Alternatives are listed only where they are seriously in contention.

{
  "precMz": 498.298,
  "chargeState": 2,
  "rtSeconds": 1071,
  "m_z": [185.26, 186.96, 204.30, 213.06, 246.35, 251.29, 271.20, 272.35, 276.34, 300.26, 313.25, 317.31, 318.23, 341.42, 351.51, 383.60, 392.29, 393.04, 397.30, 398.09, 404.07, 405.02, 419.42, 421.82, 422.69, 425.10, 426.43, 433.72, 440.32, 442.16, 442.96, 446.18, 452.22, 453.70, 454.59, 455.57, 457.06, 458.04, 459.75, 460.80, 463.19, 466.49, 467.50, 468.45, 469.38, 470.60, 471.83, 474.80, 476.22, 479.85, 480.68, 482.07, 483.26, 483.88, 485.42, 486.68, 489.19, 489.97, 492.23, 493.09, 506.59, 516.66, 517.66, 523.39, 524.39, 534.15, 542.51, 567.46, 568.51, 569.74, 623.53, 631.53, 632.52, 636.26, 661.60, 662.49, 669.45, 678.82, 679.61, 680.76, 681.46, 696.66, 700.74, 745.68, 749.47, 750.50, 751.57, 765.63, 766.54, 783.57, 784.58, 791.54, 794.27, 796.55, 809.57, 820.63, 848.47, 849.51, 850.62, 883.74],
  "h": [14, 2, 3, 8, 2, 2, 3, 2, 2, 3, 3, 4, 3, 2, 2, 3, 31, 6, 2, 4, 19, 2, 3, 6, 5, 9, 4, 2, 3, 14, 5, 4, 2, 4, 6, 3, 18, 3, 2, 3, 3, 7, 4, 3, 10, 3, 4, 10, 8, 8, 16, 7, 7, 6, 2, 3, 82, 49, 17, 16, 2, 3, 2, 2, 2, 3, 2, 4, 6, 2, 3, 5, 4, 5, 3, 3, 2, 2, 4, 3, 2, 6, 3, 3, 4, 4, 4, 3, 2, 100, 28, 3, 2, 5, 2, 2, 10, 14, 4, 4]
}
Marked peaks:
* 246.35 = y2 +VK
* 317.31 = y3 +A
* 567.46 = y5 +IH
* 783.57 = y7 +SE
* 392.29 = y7 2+
* 442.16 = y8 2+ +V
* 750.50 = b7
* 849.51 = b8 +V
* 185.26 = a2
* 489.19 = prec-H2O 2+
* 784.58 = y7 M+1
* 850.62 = b8 M+1
Assignment: LVSEIHAVK
Probability correct: 99%
Calculated monoisotopic mass: 994.5811 Da
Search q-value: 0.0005
Order not shown by the fragments: S3-E4, I5-H6

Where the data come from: Recorded for this sample: organism: Glycine max. Digest: trypsin. Measured on LTQ Orbitrap. The fragment scans are low resolution (about ±0.5 m/z).